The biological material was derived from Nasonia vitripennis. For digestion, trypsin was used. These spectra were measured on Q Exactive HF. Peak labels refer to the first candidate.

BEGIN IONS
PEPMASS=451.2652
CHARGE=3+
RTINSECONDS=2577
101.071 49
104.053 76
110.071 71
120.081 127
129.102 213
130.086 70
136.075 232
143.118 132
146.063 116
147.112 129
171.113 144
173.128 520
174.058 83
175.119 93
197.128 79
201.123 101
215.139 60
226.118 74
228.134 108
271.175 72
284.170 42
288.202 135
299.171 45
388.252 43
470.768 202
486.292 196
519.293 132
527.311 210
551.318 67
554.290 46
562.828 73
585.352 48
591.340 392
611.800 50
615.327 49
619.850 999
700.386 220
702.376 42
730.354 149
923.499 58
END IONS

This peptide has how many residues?
13 residues.

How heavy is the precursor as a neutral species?
1350.774 Da, the result of (m/z minus 1.00728) times 3.

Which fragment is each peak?
101.071 -> immonium Q, 143.118 -> a_2+, 171.113 -> b_2+, 175.119 -> y_1+, 228.134 -> b_3+, 271.175 -> a_4+, 299.171 -> b_4+, 470.768 -> y_8++, 527.311 -> y_9++, 562.828 -> y_10++, 591.340 -> y_11++, 619.850 -> y_12++, 923.499 -> y_8-NH3+

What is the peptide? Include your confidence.
LGGAIAEQLRAPR (very high, 99%)

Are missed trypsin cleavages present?
1; cleavage was missed after R10.